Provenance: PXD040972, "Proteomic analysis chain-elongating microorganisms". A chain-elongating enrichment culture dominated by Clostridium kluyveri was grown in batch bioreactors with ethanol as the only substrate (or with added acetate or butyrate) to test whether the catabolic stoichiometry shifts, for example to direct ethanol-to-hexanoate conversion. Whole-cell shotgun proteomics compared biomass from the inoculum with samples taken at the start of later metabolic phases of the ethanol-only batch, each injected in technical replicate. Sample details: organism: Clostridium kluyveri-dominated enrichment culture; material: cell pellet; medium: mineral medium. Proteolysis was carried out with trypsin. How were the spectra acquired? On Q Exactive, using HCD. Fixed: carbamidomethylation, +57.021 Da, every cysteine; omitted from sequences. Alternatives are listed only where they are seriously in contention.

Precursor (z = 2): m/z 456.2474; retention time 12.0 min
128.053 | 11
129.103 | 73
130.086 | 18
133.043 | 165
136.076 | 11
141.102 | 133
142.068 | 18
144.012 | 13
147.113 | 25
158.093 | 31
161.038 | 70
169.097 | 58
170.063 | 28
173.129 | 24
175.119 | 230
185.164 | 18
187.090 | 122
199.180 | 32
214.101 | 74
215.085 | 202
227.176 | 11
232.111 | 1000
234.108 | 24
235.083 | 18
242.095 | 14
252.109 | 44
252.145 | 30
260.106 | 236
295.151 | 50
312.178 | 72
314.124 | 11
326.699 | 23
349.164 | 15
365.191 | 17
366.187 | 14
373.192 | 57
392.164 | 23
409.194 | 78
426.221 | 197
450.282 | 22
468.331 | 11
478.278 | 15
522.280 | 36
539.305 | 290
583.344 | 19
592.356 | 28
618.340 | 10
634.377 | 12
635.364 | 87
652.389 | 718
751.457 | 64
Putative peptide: CVLINHR
Certainty: 99%
Alternative assignments: none in contention
PTMs: only the fixed ones
Elemental formula: C38H66N14O10S
Precursor mass error: -0.5 ppm
Explained intensity: 75%
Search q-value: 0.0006
Measured neutral mass: 910.480 Da
Explained peaks:
232.11 → a2
652.39 → y5
539.31 → y4
260.11 → b2
175.12 → y1
426.22 → y3
133.04 → a1
635.36 → y5-NH3
409.19 → y3-NH3
312.18 → y2
751.46 → y6
373.19 → b3
295.15 → y2-NH3
252.11 → int NH
522.28 → y4-NH3
199.18 → int LI-CO
158.09 → y1-NH3
326.70 → y5^2+
365.19 → int INH
478.28 → int LINH
242.10 → b2-H2O
227.18 → int LI